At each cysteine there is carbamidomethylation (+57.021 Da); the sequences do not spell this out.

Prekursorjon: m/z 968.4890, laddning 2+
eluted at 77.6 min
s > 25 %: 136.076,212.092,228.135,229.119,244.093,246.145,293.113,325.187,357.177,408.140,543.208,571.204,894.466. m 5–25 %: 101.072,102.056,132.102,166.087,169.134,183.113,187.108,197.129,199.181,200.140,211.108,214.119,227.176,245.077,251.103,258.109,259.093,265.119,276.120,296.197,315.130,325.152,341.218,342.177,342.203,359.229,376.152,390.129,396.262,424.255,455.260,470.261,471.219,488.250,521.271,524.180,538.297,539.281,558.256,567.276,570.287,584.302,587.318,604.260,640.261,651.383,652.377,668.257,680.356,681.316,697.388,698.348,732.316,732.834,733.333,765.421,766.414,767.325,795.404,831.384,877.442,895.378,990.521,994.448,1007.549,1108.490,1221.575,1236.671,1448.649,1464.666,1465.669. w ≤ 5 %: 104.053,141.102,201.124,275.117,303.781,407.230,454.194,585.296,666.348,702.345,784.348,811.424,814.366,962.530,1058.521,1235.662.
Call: YEDYPVQVNLNELLNI (prob. 0.99)
Modified residues: none
Monoisotopic mass: 1934.9626 Da
Explained intensity: 60%
Backbone bonds with an ion: 13 of 15
Source protein: ZP domain-containing protein-like (LOC116286477, A0A6P8H8V9)
Observed mass: 1934.963 Da
Peptide ends: one end was not made by the enzyme
Order not fixed by the main ion series: Y1-E2, N11-E12
Peak annotations: Imm-Q = 101.072, Imm-E = 102.056, y1 = 132.102, Imm-Y = 136.076, y2-H2O = 228.135, y2-NH3 = 229.119, y2 = 246.145, a2 = 265.119, b2 = 293.113, int(PVQ) = 325.187, y3-H2O = 341.218, int(QVN) = 342.177, y3-NH3 = 342.203, int(LNE) = 357.177, y3 = 359.229, int(DYP) = 376.152, b3-H2O = 390.129, b3 = 408.140, int(PVQV) = 424.255, int(QVNL) = 455.260, int(LNEL) = 470.261, int(NLNE) = 471.219, int(YPVQ) = 488.250, int(PVQVN) = 538.297, a4 = 543.208, b4 = 571.204, a5 = 640.261, int(PVQVNL) = 651.383, b5 = 668.257, y6-H2O = 697.388, b6 = 767.325, b7 = 895.378, b8 = 994.448, b9 = 1108.490, b10 = 1221.575, b12 = 1464.666, b12 iso1 = 1465.669

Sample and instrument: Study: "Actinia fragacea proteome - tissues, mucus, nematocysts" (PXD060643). The material is from Actinia fragacea. Experimental condition: extract: SDT buffer protein extract, trypsin digest. Proteins were cut into peptides with trypsin. Setup: Q Exactive HF, HCD.